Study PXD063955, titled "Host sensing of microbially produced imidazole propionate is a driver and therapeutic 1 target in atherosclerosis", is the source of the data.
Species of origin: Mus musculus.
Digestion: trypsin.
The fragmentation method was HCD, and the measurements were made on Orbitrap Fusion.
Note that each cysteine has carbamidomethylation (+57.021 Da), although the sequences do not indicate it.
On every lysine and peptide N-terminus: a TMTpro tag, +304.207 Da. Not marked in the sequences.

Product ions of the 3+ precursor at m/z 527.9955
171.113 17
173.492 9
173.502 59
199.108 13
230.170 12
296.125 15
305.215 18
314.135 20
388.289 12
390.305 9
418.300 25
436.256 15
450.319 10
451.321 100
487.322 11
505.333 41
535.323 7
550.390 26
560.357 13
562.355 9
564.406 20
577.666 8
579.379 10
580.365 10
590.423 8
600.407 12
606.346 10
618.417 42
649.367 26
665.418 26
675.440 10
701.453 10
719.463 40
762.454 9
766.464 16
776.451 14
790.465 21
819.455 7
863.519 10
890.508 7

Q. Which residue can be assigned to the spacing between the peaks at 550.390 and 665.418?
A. Measured gap 115.028 versus residue mass 115.027: a match to aspartate (D).

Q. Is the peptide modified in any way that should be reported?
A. No reportable modification.

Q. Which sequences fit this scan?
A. LSLTPTDVK, 99%

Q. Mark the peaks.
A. 171.113: int. TP-CO | 199.108: int. TP | 296.125: int. PTD-H2O | 305.215: whole tag | 314.135: int. PTD | 390.305: a1+ | 418.300: b1+ | 451.321: y1+ | 487.322: b2-H2O+ | 505.333: b2+ | 550.390: y2+ | 590.423: a3+ | 600.407: b3-H2O+ | 618.417: b3+ | 665.418: y3+ | 701.453: b4-H2O+ | 719.463: b4+ | 766.464: y4+ | 863.519: y5+

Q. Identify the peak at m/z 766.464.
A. Peak m/z 766.464 -> y4+: the last 4 residues (TDVK), charge 1+.